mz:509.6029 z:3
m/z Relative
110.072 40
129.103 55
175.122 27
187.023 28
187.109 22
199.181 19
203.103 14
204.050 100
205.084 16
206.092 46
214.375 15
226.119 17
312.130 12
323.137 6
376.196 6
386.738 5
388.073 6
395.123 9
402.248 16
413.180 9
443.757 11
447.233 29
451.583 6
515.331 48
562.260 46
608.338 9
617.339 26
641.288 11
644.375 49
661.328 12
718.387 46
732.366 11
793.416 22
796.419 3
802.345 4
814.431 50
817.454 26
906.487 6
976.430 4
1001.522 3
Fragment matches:
- y1 +R, 175.122
- y3 +QV, 402.248
- y4 +L, 515.331
- y5 +E, 644.375
- y6++ +K, 386.738
- y7++ +N, 443.757
- y8 +D, 1001.522
- y10++ +TL, 608.338
- y11+++ +H, 451.583
- b3 +SSH, 312.130
- b4 +T, 413.180
- b6 +LD, 641.288
- Imm-H, 110.072
First choice: SSHTLDNKELQVR (confidence 99%)
Elemental formula: C63H107N21O23
Precursor mass error: +1.3 ppm
Matched intensity: 28%
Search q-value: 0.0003
Protein: RNA-binding protein musashi, putative (PF3D7_0916700, Q8I2Y5)
Position in protein: 200-212
Taxon: Plasmodium falciparum
Measured neutral mass: 1525.787 Da

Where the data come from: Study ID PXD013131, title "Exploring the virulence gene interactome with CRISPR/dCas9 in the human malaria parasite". In terms of species, the sample is from Plasmodium falciparum 3D7. Sample conditions: strain: 3D7. Peptides were produced with trypsin as the protease. Fragment spectra were generated by HCD and measured on Q Exactive HF-X.